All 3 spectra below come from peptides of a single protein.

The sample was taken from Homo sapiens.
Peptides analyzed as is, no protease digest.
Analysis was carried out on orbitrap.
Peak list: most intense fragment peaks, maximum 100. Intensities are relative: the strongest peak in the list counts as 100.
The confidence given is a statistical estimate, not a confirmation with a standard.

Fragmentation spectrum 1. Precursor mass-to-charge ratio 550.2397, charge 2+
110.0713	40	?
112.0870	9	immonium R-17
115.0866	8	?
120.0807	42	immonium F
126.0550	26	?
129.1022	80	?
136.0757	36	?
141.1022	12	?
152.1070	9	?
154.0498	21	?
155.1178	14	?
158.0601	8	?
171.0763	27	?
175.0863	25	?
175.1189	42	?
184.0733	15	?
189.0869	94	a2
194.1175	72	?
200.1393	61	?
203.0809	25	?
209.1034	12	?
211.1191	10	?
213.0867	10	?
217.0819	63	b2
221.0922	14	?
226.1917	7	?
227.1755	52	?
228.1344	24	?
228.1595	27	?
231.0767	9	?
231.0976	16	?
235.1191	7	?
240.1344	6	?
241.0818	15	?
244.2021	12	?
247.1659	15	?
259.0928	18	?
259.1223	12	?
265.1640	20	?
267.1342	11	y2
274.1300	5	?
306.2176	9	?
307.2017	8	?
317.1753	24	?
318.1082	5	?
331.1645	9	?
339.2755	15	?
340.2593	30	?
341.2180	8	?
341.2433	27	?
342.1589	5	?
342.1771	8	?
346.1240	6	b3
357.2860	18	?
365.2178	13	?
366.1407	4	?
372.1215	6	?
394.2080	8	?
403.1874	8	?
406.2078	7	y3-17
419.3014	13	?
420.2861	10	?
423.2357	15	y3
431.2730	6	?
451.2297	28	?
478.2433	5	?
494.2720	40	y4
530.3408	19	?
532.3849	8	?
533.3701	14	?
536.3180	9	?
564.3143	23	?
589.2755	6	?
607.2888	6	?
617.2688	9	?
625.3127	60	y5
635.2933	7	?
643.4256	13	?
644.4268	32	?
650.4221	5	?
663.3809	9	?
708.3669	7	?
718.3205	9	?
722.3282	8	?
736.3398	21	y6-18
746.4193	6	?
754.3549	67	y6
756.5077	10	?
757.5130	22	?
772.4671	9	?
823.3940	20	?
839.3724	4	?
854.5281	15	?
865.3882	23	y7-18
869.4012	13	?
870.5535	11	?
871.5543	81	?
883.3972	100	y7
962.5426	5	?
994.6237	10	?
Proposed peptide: SEEEMARTF
Confidence in the match: high
Probably co-isolated: NINLIVQKR (2+, m/z 549.34): y1 at 175.12; b2 at 228.13; b3 at 342.18; y3 at 431.27; y4 at 530.34; y5 at 643.43; y6 at 756.51; y7 at 870.55

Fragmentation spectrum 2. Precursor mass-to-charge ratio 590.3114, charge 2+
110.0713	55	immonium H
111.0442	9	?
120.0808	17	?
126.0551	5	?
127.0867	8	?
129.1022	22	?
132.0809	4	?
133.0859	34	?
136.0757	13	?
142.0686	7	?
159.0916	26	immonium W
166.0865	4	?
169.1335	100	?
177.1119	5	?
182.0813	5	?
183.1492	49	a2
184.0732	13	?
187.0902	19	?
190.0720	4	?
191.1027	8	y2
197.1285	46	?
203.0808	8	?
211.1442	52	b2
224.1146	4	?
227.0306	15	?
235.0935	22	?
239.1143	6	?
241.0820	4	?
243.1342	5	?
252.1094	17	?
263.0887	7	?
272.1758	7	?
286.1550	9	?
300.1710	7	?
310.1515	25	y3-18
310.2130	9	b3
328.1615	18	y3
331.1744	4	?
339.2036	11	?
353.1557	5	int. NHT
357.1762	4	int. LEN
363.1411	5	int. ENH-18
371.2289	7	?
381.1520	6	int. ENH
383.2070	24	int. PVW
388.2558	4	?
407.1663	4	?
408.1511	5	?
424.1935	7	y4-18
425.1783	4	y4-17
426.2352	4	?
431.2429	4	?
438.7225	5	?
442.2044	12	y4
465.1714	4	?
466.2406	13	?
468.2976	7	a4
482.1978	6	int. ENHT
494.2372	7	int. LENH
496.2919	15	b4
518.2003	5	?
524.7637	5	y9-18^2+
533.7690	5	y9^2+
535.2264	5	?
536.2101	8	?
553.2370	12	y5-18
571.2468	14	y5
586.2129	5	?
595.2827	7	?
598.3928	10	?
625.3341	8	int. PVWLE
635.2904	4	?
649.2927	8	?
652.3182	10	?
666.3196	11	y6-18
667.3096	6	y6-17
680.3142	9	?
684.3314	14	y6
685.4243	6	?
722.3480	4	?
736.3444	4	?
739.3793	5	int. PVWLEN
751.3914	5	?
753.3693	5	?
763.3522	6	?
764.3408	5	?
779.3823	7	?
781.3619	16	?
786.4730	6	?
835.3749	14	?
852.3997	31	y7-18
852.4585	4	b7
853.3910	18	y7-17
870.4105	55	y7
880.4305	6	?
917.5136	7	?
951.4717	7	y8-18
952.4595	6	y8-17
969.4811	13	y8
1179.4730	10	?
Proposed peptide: LPVWLENHTA
Confidence in the match: high

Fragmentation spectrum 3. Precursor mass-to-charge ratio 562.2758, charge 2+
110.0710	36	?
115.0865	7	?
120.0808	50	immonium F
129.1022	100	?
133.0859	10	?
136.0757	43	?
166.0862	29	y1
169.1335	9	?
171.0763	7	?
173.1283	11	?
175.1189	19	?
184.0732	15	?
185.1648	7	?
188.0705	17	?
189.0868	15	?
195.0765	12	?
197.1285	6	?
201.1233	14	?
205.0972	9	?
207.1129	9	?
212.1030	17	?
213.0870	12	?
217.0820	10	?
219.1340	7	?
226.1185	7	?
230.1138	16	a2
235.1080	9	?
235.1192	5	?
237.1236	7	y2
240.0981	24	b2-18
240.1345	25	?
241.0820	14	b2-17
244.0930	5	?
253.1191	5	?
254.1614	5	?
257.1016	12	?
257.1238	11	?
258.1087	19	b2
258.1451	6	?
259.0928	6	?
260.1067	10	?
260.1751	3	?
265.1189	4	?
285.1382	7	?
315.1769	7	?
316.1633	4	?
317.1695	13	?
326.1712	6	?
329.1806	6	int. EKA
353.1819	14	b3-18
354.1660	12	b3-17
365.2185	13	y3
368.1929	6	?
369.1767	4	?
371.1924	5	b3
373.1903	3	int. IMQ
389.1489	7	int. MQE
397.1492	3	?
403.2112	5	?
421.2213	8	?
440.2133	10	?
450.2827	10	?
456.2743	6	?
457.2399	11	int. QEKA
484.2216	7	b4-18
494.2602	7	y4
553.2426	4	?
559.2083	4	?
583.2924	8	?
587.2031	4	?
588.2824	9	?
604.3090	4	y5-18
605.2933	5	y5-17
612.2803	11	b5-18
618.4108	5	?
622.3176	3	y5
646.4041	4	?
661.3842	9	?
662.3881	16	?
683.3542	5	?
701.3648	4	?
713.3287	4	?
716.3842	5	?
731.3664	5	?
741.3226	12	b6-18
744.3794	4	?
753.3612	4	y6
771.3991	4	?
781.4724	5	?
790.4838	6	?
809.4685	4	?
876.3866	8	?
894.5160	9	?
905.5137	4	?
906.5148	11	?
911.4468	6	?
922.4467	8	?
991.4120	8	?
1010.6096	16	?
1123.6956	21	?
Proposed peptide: QEIMQEKAF
Confidence in the match: high

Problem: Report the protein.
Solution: Trifunctional purine biosynthetic protein adenosine-3 (GART, P22102).

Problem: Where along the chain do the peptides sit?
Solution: QEIMQEKAF (172-180), LPVWLENHTA (325-334), SEEEMARTF (723-731).

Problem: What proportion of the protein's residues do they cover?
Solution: 28 of 1010 residues; coverage 3%.